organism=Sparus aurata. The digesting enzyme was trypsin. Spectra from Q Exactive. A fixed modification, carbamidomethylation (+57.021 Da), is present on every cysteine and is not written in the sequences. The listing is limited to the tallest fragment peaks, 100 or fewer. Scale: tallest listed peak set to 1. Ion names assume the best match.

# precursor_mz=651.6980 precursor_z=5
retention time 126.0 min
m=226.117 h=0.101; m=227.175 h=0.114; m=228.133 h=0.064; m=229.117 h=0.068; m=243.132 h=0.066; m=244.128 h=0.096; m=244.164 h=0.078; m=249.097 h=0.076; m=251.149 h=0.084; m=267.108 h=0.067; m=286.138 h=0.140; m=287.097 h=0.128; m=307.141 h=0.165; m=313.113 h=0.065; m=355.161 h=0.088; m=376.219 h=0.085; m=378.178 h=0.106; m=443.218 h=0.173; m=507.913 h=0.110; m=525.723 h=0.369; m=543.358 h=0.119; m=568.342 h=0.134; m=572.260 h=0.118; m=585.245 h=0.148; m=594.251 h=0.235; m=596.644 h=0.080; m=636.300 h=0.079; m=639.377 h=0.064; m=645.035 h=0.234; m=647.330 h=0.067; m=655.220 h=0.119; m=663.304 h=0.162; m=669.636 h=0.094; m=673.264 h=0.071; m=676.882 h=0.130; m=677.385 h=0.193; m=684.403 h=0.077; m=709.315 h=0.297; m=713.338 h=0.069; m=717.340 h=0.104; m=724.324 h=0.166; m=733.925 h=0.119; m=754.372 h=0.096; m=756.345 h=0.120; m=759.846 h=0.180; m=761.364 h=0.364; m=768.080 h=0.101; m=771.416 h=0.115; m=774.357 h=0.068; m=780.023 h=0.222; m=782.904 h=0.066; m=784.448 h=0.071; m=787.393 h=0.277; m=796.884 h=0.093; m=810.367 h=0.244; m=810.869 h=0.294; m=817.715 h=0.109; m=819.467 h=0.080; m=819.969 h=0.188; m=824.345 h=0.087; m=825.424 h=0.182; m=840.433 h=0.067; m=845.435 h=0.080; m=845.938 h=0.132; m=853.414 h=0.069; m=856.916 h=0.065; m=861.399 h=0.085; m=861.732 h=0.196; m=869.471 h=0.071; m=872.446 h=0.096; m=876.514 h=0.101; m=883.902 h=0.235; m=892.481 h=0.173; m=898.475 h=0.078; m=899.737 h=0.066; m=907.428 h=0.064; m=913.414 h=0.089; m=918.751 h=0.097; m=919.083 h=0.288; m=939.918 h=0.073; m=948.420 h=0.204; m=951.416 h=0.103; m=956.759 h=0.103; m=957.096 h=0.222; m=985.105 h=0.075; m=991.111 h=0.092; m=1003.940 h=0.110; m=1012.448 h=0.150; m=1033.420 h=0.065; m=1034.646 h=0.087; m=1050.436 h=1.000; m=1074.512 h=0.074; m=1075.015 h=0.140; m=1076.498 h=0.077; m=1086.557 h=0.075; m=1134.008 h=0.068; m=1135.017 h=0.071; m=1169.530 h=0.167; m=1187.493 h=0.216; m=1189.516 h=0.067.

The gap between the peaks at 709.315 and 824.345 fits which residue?
The residue matching the gap of 115.030 is aspartate (D), residue mass 115.027.

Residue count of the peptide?
28 residues.

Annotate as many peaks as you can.
443.218: y3 +HMR, 572.260: y4 +E, 709.315: y5 +H, 355.161: y5^2, 824.345: y6 +D, 1050.436: y8 +PE, 525.723: y8^2, 1187.493: y9 +H, 594.251: y9^2, 724.324: y11^2 +FL, 759.846: y12^2 +A, 810.367: y13^2 +T, 883.902: y14^2 +F, 948.420: y15^2 +E, 1012.448: y16^2 +Q, 1076.498: y17^2 +K, 1134.008: y18^2 +D, 756.345: y18^3, 1169.530: y19^2 +A, 780.023: y19^3, 817.715: y20^3 +I, 861.399: y21^3 +M, 899.737: y22^3 +D, 918.751: y23^3 +G, 956.759: y24^3 +N, 286.138: b3 +VAD, 1033.420: y8-NH3, 585.245: y9-H2O^2, 939.918: y15-NH3^2, 1003.940: y16-NH3^2, 244.128: int DK, 249.097: int HE-H2O, 251.149: int LH, 267.108: int HE, 287.097: int NGD, 810.869: y13^2 isotope, 861.732: y21^3 isotope, 919.083: y23^3 isotope, 957.096: y24^3 isotope

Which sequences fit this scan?
VADTNGDMIADKQEFTAFLHPEDHEHMR 99%

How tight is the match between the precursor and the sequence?
With a calculated m/z of 651.6984, the error comes to -0.6 ppm.

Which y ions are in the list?
y3, y4, y5, y6, y8, y9, y11, y12, y13, y14, y15, y16, y17, y18, y19, y20, y21, y22, y23 and y24.

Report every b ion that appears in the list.
b3.